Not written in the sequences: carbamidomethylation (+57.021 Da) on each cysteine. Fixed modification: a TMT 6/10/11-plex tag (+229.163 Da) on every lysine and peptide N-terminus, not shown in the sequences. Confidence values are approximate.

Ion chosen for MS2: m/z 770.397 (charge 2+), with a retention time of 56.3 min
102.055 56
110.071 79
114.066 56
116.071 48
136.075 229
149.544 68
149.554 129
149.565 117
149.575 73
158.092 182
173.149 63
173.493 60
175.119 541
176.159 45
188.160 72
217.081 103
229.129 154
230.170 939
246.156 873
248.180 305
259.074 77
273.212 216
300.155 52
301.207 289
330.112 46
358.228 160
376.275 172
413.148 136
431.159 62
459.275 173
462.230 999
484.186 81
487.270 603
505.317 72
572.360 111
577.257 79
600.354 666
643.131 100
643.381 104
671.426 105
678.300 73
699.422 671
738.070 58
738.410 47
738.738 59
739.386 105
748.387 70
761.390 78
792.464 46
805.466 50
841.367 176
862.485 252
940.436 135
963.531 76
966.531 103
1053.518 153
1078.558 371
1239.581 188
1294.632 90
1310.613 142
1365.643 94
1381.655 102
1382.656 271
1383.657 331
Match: AGELVYTDSEAR
Confidence: high, 99%
PTMs: only the fixed ones; Calculated monoisotopic mass: 1538.7779 Da; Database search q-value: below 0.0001; Neutral mass: 1538.779 Da
Identified fragments:
m/z 175.119: y1
m/z 246.156: y2
m/z 462.230: y4
m/z 577.257: y5
m/z 678.300: y6
m/z 841.367: y7
m/z 940.436: y8
m/z 1053.518: y9
m/z 1239.581: y11
m/z 301.207: b1
m/z 358.228: b2
m/z 487.270: b3
m/z 600.354: b4
m/z 699.422: b5
m/z 862.485: b6
m/z 963.531: b7
m/z 1078.558: b8
m/z 1294.632: b10
m/z 158.092: y1-17
m/z 229.129: y2-17
m/z 273.212: a1
m/z 459.275: a3
m/z 572.360: a4
m/z 671.426: a5
m/z 761.390: p-18(2+)
m/z 217.081: int. TD
m/z 300.155: int. GEL
m/z 102.055: E immonium
m/z 136.075: Y immonium
m/z 230.170: whole tag

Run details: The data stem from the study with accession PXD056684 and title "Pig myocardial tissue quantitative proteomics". The material is from Sus scrofa domesticus. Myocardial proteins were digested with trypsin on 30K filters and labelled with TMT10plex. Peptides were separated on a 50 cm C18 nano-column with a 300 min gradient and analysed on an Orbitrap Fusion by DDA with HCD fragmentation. The sample: strain: Large White; material: myocardial tissue. Enzyme used for proteolysis: trypsin. Acquired on Orbitrap Fusion with HCD.